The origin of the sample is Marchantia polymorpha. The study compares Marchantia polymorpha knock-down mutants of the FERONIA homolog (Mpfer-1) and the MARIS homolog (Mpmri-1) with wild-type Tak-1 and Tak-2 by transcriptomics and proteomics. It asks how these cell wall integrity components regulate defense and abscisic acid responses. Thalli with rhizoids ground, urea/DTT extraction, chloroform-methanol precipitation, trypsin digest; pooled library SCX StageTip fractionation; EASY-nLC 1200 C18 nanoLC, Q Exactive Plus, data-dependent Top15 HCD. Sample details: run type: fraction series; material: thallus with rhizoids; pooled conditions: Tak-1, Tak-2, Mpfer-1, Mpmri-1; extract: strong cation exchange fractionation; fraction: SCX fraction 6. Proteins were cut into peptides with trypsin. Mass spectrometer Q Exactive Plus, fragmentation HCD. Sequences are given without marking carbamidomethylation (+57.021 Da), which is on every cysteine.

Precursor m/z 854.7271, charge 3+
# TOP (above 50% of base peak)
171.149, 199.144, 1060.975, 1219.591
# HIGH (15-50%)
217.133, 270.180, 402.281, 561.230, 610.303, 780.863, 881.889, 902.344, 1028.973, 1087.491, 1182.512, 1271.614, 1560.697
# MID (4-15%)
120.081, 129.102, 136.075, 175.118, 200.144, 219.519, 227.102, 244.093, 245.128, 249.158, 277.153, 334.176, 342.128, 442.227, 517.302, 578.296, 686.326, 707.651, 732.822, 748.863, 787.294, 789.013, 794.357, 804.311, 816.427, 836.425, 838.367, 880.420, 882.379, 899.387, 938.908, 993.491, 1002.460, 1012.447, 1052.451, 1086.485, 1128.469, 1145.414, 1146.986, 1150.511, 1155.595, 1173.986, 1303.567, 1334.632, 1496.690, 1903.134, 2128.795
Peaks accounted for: [(402.281, "y3 +VRK"), (517.302, "y4 +D"), (880.420, "y7 +M[Oxidation]SE"), (993.491, "y8 +L"), (1219.591, "y10 +PE"), (610.303, "y10++"), (1334.632, "y11 +D"), (1560.697, "y13 +PE"), (780.863, "y13++"), (838.367, "y14++ +D"), (881.889, "y15++ +S"), (938.908, "y16++ +N"), (1012.447, "y17++ +F"), (1060.975, "y18++ +P"), (1146.986, "y20++ +GD"), (1182.512, "y21++ +A"), (199.144, "b2 +VV"), (270.180, "b3 +A"), (442.227, "b5 +GD"), (1002.460, "b10"), (129.102, "y1-H2O"), (1155.595, "y10-CH4SO"), (748.863, "y13-CH4SO++"), (1028.973, "y18-CH4SO++"), (1052.451, "y18-NH3++"), (1150.511, "y21-CH4SO++"), (1173.986, "y21-NH3++"), (171.149, "a2"), (217.133, "internal PF-CO"), (227.102, "internal PE"), (244.093, "internal AGD"), (245.128, "internal PF"), (342.128, "internal DPE"), (561.230, "internal PFNSD"), (120.081, "imm F")]
Best hit: VVAGDPFNSDPEDPELM[Oxidation]SEDVRK
Chance of being right: 0.99
Elemental formula: C108H168N28O42S
Monoisotopic mass: 2561.1592 Da
Explained intensity: 74%
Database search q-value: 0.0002
Source protein: Mg-protoporphyrin IX chelatase (AXG93_698s1030, A0A176VEP4)
Residues: 148-170
Measured neutral mass: 2561.159 Da